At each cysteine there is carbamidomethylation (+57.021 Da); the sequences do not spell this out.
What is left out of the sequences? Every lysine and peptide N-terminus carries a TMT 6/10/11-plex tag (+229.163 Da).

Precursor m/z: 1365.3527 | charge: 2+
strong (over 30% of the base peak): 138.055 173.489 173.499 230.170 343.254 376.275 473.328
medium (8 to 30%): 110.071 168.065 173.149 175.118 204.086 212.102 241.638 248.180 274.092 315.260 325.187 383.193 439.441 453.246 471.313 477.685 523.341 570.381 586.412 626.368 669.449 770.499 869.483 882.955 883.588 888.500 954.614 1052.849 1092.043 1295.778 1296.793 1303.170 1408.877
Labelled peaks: 376.275 y1 +K; 473.328 y2 +P; 586.412 y3 +L; 343.254 b1 +L; 570.381 b4 +LGG; 669.449 b5 +V; 770.499 b6 +T; 883.588 b7 +I; 954.614 b8 +A; 1295.778 b12; 1408.877 b13 +L; 315.260 a1; 325.187 internal LPN; 453.246 internal PNIQ; 230.170 intact tag
Leading candidate: LLGGVTIAQGGVLPNIQAVLLPK
Match confidence: very high, 99%
Elemental formula: C121[13C]8H223N29[15N]2O32
Error: -2.8 ppm
Matched intensity: 45%
Cleavages seen: 11 of 22
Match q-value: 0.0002
Measured neutral mass: 2728.691 Da

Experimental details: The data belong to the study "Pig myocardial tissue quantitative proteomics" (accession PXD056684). In terms of species, the sample is from Sus scrofa domesticus. Conditions of this sample: strain: Large White; material: myocardial tissue. The peptides come from proteins digested with trypsin. Instrument: Orbitrap Fusion, HCD.